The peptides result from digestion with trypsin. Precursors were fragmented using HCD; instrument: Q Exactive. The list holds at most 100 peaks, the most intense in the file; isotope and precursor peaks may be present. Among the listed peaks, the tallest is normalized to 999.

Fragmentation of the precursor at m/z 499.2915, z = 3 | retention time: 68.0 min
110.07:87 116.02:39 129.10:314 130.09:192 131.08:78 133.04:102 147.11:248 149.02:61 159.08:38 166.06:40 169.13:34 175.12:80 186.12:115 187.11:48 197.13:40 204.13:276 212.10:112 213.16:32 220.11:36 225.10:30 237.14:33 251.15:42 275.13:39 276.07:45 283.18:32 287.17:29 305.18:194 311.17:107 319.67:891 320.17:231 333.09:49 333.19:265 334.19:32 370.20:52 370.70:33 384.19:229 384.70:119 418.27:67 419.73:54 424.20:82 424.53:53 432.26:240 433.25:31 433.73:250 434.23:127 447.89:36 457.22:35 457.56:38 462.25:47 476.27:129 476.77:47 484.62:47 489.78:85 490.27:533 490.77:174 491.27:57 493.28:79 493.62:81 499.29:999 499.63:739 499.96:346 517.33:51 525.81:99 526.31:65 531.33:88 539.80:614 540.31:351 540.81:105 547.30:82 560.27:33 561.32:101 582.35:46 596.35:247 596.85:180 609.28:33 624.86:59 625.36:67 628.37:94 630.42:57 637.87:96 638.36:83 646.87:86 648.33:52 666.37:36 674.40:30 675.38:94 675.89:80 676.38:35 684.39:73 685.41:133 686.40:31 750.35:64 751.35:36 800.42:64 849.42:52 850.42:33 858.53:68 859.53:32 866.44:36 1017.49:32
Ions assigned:
129.10  y1-H2O
130.09  y1-NH3
131.08  internal TG-CO
147.11  y1
159.08  internal TG
186.12  y2-H2O
187.11  y2-NH3
204.13  y2
213.16  internal VI
287.17  y3-H2O
305.18  y3
319.67  b5 2+
320.17  b5 2+ isotope
384.19  b6 2+
384.70  b6 2+ isotope
418.27  y4
433.73  b7 2+
434.23  b7 2+ isotope
490.27  b8 2+
490.77  b8 2+ isotope
491.27  b8 2+ 2nd isotope
493.28  precursor-H2O 3+
493.62  precursor-H2O 3+ isotope
499.29  precursor 3+
499.63  precursor 3+ isotope
499.96  precursor 3+ 2nd isotope
517.33  y5
539.80  b9 2+
540.31  b9 2+ isotope
540.81  b9 2+ 2nd isotope
596.35  b10 2+
596.85  b10 2+ isotope
630.42  y6
637.87  b11-H2O 2+
638.36  b11-H2O 2+ isotope
646.87  b11 2+
666.37  b12-H2O 2+
675.38  b12 2+
675.89  b12 2+ isotope
676.38  b12 2+ 2nd isotope
750.35  b6-NH3
751.35  b6-NH3 isotope
849.42  b7-NH3
850.42  b7-NH3 isotope
858.53  y8
859.53  y8 isotope
Hits:
#1 IRRD(-18.01)DEVIVLTGK [45%]
#2 IRRDD(-18.01)EVIVLTGK [45%]
#3 anything else [10%]